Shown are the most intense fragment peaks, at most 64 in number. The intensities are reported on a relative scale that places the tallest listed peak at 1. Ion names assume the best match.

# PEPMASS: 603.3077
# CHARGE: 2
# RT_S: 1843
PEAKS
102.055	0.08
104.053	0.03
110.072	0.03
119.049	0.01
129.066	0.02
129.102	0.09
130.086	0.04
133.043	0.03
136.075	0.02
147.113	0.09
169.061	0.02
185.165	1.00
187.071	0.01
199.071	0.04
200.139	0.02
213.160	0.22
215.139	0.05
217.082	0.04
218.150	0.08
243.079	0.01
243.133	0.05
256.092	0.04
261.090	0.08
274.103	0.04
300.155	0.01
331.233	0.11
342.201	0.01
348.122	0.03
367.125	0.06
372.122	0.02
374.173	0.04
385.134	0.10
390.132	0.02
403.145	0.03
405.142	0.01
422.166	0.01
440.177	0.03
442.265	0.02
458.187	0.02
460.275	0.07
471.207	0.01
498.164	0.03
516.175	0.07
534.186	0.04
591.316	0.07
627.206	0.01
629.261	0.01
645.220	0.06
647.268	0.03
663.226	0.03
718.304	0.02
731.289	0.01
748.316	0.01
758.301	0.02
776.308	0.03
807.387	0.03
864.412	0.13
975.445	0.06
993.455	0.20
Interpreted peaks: E immonium at 102.055 | M immonium at 104.053 | y1-18 at 129.102 | y1-17 at 130.086 | y1 at 147.113 | internal EG-18 at 169.061 | a2 at 185.165 | internal EG at 187.071 | internal SE-18 at 199.071 | y2-18 at 200.139 | b2 at 213.160 | internal IE-28 at 215.139 | internal SE at 217.082 | y2 at 218.150 | internal EM-18 at 243.079 | internal IE at 243.133 | internal EGS-18 at 256.092 | internal EM at 261.090 | internal EGS at 274.103 | internal IEG at 300.155 | y3 at 331.233 | b3 at 342.201 | internal SEM at 348.122 | internal EME-18 at 372.122 | internal MEL at 374.173 | internal EME at 390.132 | internal EGSE at 403.145 | internal GSEM at 405.142 | y4-18 at 442.265 | y4 at 460.275 | y5 at 591.316 | y7 at 807.387 | y8 at 864.412 | y9-18 at 975.445 | y9 at 993.455
Candidates:
#1 VIEGSEMELAK	almost certain, 99%
Chemical formula: C51H88N12O19S; Theoretical neutral mass: 1204.6009 Da; Precursor mass error: -0.1 ppm; Bonds covered: 8 of 10; Taxon: Mus musculus; Observed mass: 1204.601 Da

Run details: In terms of species, the sample is from Mus musculus. Sample conditions: fraction: SAX fraction pH 3. Digestion was done with trypsin. The fragments were produced by HCD.